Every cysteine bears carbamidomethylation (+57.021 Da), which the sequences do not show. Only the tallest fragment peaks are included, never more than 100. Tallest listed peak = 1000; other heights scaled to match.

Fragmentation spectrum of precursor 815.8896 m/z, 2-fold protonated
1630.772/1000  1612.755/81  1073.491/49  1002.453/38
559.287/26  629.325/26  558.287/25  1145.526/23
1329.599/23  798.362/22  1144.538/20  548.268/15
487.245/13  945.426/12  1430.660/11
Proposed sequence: K(lac)TGQAAGFSYTDANK
Chance of being right: 0.75
Peak identities: 1630.772 -> prec; 1073.491 -> y10; 1002.453 -> y9; 629.325 -> b6; 558.287 -> b5; 1329.599 -> y13; 798.362 -> y7; 1144.538 -> y11; 548.268 -> y5; 487.245 -> b4; 945.426 -> y8; 1430.660 -> y14

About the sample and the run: The sample was prepared from Mus musculus. Experimental condition: material: kidney. Protease used: trypsin. Data were collected on timsTOF Pro. Fragment m/z values are singly charged equivalents where a charge could be assigned, and as recorded otherwise.